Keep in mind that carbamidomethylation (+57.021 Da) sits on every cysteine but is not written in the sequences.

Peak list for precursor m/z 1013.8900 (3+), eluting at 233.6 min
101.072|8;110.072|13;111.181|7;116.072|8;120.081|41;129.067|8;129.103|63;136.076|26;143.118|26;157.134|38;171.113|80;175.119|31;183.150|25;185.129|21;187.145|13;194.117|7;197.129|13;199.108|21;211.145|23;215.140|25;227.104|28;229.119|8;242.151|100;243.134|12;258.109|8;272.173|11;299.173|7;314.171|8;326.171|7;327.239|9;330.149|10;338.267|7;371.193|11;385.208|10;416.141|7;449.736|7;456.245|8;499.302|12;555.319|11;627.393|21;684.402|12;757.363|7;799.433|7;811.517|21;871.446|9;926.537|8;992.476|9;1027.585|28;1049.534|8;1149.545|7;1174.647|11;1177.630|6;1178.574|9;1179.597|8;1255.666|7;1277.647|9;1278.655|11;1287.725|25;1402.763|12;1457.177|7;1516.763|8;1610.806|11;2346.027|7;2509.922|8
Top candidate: VAAIEALNDGELQKAIDLFTDAIKLNPR selected as M+1
Conf.: highly likely
Calculated mass: 3037.6448 Da
Matched intensity: 58%
Precursor neutral mass: 3038.648 Da (M+1 peak)
Order not fixed by the main ion series: V1-A2, I4-A6, L7-I16, A22-I23, L25-N26
Identified fragments: 101.072 (Q immonium), 120.081 (F immonium), 143.118 (a2), 157.134 (int AI-CO), 171.113 (b2), 175.119 (y1), 185.129 (int AI), 215.140 (int IE-CO), 229.119 (int ID), 242.151 (b3), 243.134 (int IE), 272.173 (y2), 299.173 (int ALN), 314.171 (int AIE), 371.193 (int ELQ), 385.208 (int AAIE), 416.141 (int NDGE), 499.302 (y4), 555.319 (b6), 627.393 (y5), 811.517 (y7), 926.537 (y8), 1027.585 (y9), 1174.647 (y10), 1177.630 (y21-NH3 2+), 1179.597 (b12-NH3), 1287.725 (y11), 1402.763 (y12)

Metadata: The biological source of the sample is Homo sapiens. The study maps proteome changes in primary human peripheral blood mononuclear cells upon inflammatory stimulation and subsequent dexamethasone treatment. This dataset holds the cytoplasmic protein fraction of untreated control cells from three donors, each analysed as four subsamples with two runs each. Sample conditions: material: peripheral blood mononuclear cells; treatment: untreated control; extract: cytoplasmic proteins; method: LC-MS/MS, Q Exactive. Digested with trypsin. The experiment used HCD for fragmentation.